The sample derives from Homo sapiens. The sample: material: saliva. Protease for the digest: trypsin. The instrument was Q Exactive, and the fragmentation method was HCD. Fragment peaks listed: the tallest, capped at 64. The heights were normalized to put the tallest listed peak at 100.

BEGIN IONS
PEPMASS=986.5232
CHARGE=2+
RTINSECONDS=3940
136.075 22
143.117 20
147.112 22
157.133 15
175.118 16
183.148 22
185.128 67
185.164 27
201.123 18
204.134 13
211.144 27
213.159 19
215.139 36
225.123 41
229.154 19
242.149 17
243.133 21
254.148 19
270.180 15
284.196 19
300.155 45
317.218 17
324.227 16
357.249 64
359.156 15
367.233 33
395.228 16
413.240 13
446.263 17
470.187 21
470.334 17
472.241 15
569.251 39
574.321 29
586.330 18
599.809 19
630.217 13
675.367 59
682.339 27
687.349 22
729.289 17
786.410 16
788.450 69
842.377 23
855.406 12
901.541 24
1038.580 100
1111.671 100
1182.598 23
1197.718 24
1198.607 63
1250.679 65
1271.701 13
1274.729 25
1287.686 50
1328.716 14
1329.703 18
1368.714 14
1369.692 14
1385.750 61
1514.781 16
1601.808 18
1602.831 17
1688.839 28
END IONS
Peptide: IAVSSEGGC(cam)PLILTQELGK
Assignment confidence: 99%
Other possibilities: none
Mods: carbamidomethylation on C9
Calculated monoisotopic mass: 1971.0347 Da
Intensity explained: 39%
Protein match: Interleukin-36 alpha (IL36A, Q9UHA7)
Location: 128-146
Taxon: Homo sapiens
Precursor neutral mass: 1971.032 Da
Peptide ends: one end was not made by the enzyme
Identified fragments: 147.112: y1, 157.133: a2, 185.128: b2, 204.134: y2, 284.196: b3, 300.155: int. ELG, 317.218: y3, 324.227: int. PLI, 359.156: int. TQE, 446.263: y4, 472.241: int. LTQE, 574.321: y5, 675.367: y6, 788.450: y7, 901.541: y8, 1111.671: y10, 1271.701: y11, 1328.716: y12, 1368.714: y13-17, 1385.750: y13, 1514.781: y14, 1601.808: y15, 1688.839: y16